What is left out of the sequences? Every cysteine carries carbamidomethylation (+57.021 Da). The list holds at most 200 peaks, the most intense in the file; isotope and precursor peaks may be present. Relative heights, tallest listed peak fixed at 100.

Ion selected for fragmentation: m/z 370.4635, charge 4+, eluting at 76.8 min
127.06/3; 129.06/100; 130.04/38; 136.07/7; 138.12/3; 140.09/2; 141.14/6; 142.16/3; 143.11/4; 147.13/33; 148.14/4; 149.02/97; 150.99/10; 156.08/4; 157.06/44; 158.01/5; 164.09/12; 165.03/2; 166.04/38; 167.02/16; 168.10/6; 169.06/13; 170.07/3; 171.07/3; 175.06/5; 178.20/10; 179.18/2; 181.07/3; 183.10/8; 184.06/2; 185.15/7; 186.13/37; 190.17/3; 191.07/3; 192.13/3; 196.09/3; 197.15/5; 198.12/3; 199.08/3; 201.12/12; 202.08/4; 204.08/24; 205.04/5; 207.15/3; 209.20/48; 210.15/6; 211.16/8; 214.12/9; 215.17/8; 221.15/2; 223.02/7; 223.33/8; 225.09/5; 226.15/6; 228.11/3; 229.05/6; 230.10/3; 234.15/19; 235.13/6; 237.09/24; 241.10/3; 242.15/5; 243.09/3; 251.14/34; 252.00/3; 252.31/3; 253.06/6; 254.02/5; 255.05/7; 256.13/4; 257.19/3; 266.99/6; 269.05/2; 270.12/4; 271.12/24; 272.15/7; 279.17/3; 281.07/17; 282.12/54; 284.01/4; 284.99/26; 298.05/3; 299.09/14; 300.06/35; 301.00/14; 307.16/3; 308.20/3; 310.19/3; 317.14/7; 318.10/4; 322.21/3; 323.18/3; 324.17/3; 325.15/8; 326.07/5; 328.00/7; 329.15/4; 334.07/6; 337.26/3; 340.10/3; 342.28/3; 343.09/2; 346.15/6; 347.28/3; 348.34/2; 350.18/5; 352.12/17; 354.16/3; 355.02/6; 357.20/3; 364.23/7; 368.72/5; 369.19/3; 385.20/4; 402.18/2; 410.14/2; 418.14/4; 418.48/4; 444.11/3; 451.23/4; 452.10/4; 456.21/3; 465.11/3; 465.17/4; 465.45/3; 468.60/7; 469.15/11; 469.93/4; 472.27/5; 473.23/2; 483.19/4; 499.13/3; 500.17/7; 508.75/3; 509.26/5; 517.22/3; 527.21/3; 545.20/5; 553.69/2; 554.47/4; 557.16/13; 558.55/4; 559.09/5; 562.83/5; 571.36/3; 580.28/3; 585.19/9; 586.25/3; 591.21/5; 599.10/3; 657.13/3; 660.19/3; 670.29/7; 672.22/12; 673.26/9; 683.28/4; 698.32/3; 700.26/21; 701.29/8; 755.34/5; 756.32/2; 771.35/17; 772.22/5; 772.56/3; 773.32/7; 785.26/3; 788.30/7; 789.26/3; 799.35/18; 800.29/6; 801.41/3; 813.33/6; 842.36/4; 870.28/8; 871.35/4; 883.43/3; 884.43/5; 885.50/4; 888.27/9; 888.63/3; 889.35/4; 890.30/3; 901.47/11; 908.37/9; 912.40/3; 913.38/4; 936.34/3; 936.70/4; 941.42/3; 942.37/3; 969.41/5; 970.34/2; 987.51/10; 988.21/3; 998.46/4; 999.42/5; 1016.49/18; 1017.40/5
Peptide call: IIHVDIDRAELGK - 0.98
Monoisotopic mass: 1477.8253 Da | Precursor error: -0.3 ppm | From protein: Acetolactate synthase isozyme 1 large subunit (ilvB, P08142) | Species: Escherichia coli | Observed mass: 1477.825 Da | Stretches of unproven order: I1-H3, I6-E10
Labelled peaks: 147.13 = y1, 204.08 = y2, 317.14 = y3, 901.47 = y8, 1016.49 = y9, 364.23 = b3, 129.06 = y1-H2O, 186.13 = y2-H2O, 299.09 = y3-H2O, 771.35 = y7-NH3, 209.20 = b2-H2O, 772.22 = y7-NH3 13C, 1017.40 = y9 13C

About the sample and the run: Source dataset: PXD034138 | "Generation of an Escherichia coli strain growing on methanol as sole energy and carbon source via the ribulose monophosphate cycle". The sample under study is from Escherichia coli. Experimental condition: material: cells. Protein cleavage by trypsin. Measurements were performed with Orbitrap Fusion Lumos as the instrument. The fragment scans are low resolution (about ±0.5 m/z).